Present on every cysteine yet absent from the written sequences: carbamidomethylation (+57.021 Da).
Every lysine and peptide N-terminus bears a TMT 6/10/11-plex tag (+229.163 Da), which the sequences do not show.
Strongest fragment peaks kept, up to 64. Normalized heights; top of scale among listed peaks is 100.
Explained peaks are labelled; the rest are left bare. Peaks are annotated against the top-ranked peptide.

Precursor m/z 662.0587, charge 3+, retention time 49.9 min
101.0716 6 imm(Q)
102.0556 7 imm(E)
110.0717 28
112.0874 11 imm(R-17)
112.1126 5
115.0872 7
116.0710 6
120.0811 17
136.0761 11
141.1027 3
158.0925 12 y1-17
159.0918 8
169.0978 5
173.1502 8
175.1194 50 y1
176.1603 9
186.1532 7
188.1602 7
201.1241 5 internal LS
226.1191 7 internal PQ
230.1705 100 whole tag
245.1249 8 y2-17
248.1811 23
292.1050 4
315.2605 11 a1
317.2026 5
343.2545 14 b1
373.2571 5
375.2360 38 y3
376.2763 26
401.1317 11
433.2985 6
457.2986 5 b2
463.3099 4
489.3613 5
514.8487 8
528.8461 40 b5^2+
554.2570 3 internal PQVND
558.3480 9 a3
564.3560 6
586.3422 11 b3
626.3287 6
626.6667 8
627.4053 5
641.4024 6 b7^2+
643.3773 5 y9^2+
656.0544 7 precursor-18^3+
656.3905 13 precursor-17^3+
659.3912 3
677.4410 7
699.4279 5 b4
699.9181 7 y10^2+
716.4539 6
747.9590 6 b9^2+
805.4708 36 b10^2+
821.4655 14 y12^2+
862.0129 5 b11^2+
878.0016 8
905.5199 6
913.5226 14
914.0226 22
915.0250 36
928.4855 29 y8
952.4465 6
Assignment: INELKPQVNDLSR
Chance of being right: 99%
Formula: C81[13C]8H152N22[15N]2O26
Intensity explained: 57%
Bond coverage: 10 of 12
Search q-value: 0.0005
From protein: Fibrinogen beta chain (fgb, I3K9D6)
Protein positions: 149-161
Taxon: Oreochromis niloticus
Measured neutral mass: 1983.154 Da
Termini: one end was not made by the enzyme

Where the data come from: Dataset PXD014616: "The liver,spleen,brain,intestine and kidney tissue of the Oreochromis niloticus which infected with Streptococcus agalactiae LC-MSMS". Species: Oreochromis niloticus niloticus. Conditions of this sample: fraction: 5. Proteolysis: trypsin. Measured on Q Exactive (HCD).